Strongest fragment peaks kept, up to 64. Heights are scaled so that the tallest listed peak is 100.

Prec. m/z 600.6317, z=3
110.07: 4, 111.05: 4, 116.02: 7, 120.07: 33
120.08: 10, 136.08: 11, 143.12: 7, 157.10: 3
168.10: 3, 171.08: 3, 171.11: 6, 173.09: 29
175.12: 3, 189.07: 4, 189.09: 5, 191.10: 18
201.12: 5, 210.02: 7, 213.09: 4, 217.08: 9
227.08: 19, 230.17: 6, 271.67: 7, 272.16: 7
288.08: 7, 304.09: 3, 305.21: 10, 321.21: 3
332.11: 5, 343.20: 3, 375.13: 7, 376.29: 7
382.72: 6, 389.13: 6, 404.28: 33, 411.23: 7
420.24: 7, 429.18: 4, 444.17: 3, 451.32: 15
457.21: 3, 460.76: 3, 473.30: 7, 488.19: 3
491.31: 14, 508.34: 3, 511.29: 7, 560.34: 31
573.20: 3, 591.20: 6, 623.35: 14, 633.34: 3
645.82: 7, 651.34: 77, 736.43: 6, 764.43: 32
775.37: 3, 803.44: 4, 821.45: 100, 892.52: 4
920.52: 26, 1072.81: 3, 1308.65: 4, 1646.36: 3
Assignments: 120.07 = y1 +T | 191.10 = y2 +A | 404.28 = b1 +(+304.21)-V | 491.31 = b2 +S | 651.34 = b3 +C(+57.02) | 764.43 = b4 +L | 821.45 = b5 +G | 920.52 = b6 +V | 173.09 = y2-H2O | 272.16 = y3-H2O | 343.20 = y4-H2O | 473.30 = b2-H2O | 633.34 = b3-H2O | 803.44 = b5-H2O | 376.29 = a1 | 623.35 = a3 | 736.43 = a4 | 892.52 = a6 | 143.12 = int. LG-CO | 157.10 = int. GV | 171.11 = int. LG | 189.07 = int. GM | 189.09 = int. TD-CO | 201.12 = int. VT | 217.08 = int. TD | 288.08 = int. DDG | 304.09 = int. DGM | 332.11 = int. TDD | 375.13 = int. DGMA | 389.13 = int. TDDG | 305.21 = whole tag
Candidate: (+304.21)-VSC(+57.02)LGVTDDGMAVAT
Confidence: 0.99
Mods: a TMTpro tag on the N-terminus and carbamidomethylation on C3; Precursor mass error: -1.8 ppm; Matched intensity: 70%; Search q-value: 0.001; Stretches of unproven order: T7-V13

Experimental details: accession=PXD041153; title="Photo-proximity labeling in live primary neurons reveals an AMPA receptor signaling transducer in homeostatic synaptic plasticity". Taxonomy: Rattus norvegicus. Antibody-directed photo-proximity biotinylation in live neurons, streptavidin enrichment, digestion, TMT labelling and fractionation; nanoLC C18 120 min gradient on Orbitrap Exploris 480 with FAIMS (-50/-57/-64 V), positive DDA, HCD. Experimental condition: material: primary neurons. Enzyme used for proteolysis: trypsin. The peptides were measured on Orbitrap Exploris 480. Peaks come from MaxQuant's processed lists, in which most multiply charged fragments are given as 1+.